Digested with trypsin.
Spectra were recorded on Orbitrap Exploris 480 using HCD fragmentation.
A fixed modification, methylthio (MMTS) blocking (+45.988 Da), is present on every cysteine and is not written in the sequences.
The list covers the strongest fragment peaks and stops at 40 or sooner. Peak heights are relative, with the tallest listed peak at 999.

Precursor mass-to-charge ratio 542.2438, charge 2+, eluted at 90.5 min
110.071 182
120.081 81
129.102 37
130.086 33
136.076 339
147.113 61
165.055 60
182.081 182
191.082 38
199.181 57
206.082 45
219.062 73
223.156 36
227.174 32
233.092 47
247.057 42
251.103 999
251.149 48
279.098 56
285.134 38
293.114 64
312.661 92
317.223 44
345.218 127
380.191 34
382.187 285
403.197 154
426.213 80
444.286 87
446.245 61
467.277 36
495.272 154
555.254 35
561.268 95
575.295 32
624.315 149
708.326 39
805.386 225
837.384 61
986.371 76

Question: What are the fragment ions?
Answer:
ion	m/z
y1	182.081
y4	561.268
y5	708.326
y6	805.386
y6(2+)	403.197
b2	279.098
y2-H2O	293.114
a2	251.103
int HI-CO	223.156
int HI	251.149
int FH	285.134
int HIE	380.191
int PFH	382.187
int PFHI	495.272
int PFHIE	624.315
immonium H	110.071
immonium F	120.081
immonium Y	136.076

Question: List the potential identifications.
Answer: DYPFHIEY [near certain]

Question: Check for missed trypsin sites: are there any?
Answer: No missed sites.

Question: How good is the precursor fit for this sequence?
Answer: With a calculated m/z of 542.2427, the error comes to +2.0 ppm.

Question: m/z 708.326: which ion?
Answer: m/z 708.326 corresponds to y5, i.e. the last 5 residues (FHIEY), charge 1+.

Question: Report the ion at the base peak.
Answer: The peak at m/z 251.103 is assigned to a2, which represents the first 2 residues (DY), charge 1+, minus CO.